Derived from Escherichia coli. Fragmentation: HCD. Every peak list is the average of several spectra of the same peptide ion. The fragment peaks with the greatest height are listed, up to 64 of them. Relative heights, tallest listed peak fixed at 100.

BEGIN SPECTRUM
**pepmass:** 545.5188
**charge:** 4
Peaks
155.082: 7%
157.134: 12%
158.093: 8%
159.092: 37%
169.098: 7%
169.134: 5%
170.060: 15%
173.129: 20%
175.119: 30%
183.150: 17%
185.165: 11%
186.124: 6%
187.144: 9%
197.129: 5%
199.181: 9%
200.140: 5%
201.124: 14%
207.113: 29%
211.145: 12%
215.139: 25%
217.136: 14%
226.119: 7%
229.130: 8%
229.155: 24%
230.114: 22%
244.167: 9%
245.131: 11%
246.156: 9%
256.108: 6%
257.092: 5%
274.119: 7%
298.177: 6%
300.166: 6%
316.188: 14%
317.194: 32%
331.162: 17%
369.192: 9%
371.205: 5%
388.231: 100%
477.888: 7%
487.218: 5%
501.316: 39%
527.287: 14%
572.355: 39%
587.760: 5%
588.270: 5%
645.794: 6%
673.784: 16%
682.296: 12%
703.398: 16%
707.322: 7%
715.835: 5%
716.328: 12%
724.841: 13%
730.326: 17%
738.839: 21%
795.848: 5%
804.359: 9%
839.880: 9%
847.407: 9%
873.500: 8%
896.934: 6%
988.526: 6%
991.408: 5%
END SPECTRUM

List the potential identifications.
WSLVGEHNMHN(deam)GLMAIAAAR
Estimated probability: 95%

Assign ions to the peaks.
388.231 y4
572.355 y6
501.316 y5
159.092 W immonium
317.194 y3
175.119 y1
738.839 b13^2
173.129 internal SL-CO
730.326 b13-NH3^2
703.398 y7
673.784 b12-NH3^2
201.124 internal SL
217.136 internal LM-CO
682.296 b12^2
245.131 internal LM
369.192 b3-H2O
804.359 b14^2
839.880 b15^2
847.407 y16^2
246.156 y2
229.130 y2-NH3
158.093 y1-NH3
873.500 y9
274.119 b2
988.526 y10
256.108 b2-H2O
300.166 y3-NH3
896.934 y17^2
795.848 b14-NH3^2
587.760 b10-NH3^2
588.270 b10-NH3^2 isotope
371.205 y4-NH3

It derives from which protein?
UDP-N-acetylmuramate--L-alanyl-gamma-D-glutamyl-meso-2,6-diaminoheptandioate ligase (mpl, P37773), residues 273 to 292.